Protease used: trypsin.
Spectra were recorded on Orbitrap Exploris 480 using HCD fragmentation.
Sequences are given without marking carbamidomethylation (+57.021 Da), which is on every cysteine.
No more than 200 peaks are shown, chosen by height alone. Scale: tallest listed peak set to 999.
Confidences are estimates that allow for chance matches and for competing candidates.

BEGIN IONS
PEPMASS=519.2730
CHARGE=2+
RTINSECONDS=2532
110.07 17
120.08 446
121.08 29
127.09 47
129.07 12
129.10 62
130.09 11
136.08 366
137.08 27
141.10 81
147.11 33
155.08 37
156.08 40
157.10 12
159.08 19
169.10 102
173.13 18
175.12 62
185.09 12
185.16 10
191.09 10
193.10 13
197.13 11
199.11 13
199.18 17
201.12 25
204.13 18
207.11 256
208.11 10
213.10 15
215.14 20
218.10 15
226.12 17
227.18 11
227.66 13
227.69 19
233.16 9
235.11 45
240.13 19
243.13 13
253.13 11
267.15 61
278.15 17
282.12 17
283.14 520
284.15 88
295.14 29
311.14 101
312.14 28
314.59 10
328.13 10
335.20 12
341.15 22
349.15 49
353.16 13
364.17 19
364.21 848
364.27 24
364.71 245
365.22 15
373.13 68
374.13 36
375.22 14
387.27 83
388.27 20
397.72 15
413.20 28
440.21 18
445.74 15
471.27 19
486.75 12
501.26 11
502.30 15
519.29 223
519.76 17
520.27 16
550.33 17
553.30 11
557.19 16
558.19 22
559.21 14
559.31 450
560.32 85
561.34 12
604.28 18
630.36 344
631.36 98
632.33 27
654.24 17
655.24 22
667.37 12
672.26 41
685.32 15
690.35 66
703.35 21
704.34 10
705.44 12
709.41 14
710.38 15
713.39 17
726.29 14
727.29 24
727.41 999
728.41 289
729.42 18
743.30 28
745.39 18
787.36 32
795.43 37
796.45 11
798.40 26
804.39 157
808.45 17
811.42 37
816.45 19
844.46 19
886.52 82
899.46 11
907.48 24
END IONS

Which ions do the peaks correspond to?
175.12 -> y1 | 387.27 -> y3 | 502.30 -> y4 | 559.31 -> y5 | 630.36 -> y6 | 727.41 -> y7 | 364.21 -> y7(2+) | 445.74 -> y8(2+) | 311.14 -> b2 | 710.38 -> y7-NH3 | 283.14 -> a2 | 129.07 -> int. AG | 141.10 -> int. PA-CO | 169.10 -> int. PA | 226.12 -> int. PAG | 341.15 -> int. PAGD | 440.21 -> int. PAGDV | 553.30 -> int. PAGDVL | 120.08 -> Imm-F | 136.08 -> Imm-Y | 121.08 -> Imm-F M+1 | 137.08 -> Imm-Y M+1 | 284.15 -> a2 M+1 | 312.14 -> b2 M+1 | 364.71 -> y7(2+) M+1 | 388.27 -> y3 M+1 | 560.32 -> y5 M+1 | 631.36 -> y6 M+1 | 728.41 -> y7 M+1 | 729.42 -> y7 M+2

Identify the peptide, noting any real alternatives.
1. FYPAGDVLR	99%

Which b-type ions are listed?
b2.